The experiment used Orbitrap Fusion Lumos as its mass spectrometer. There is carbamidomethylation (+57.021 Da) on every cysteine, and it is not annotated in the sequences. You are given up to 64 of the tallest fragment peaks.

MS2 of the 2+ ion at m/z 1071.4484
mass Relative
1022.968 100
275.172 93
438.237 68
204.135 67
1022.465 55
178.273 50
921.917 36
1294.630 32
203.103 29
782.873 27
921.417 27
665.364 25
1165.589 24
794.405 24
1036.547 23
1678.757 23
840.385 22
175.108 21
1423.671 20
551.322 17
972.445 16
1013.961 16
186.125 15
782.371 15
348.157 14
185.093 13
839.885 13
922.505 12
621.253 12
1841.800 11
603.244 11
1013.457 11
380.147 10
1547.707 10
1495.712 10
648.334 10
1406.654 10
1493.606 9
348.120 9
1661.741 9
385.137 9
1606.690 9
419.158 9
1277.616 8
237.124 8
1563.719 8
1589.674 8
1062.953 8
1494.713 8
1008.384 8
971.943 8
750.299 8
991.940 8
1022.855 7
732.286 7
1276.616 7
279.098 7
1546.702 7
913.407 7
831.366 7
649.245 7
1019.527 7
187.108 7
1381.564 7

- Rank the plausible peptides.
  TTYDS[+79.9663]AEEENKENLYAGK (confidence 99%)

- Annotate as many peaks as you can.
  1022.968 [parent-H3PO4²⁺ isotope], 275.172 [y(3)], 438.237 [y(4)], 204.135 [y(2)], 1022.465 [parent-H3PO4²⁺], 921.917 [y(16)-H3PO4²⁺ isotope], 1294.630 [y(11)], 203.103 [b(2)], 782.873 [y(14)-H3PO4²⁺ isotope], 921.417 [y(16)-H3PO4²⁺], 665.364 [y(6)], 1165.589 [y(10)], 794.405 [y(7)], 1036.547 [y(9)], 1678.757 [y(15)-H3PO4], 840.385 [y(15)-H3PO4²⁺ isotope], 175.108 [a(2)], 1423.671 [y(12)], 551.322 [y(5)], 972.445 [y(17)-H3PO4²⁺ isotope], 186.125 [y(2)-H2O], 782.371 [y(14)-H3PO4²⁺], 348.157 [b(3)-H2O], 185.093 [b(2)-H2O], 839.885 [y(15)-H3PO4²⁺], 922.505 [y(8)], 621.253 [b(6)-H3PO4], 380.147 [int. TYD], 1495.712 [y(13) isotope], 648.334 [y(6)-NH3], 1406.654 [y(12)-NH3], 1493.606 [b(13)-H3PO4], 1606.690 [b(14)-H3PO4], 1277.616 [y(11)-NH3], 1494.713 [y(13)], 1008.384 [b(9)-H3PO4], 971.943 [y(17)-H3PO4²⁺], 750.299 [b(7)-H3PO4], 1276.616 [y(11)-H2O], 279.098 [int. YD], 831.366 [y(14)²⁺], 1019.527 [y(9)-NH3], 187.108 [y(2)-NH3]

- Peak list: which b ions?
  b2.

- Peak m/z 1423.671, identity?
  That peak, m/z 1423.671, is y(12): the last 12 residues (EEENKENLYAGK), charge 1+.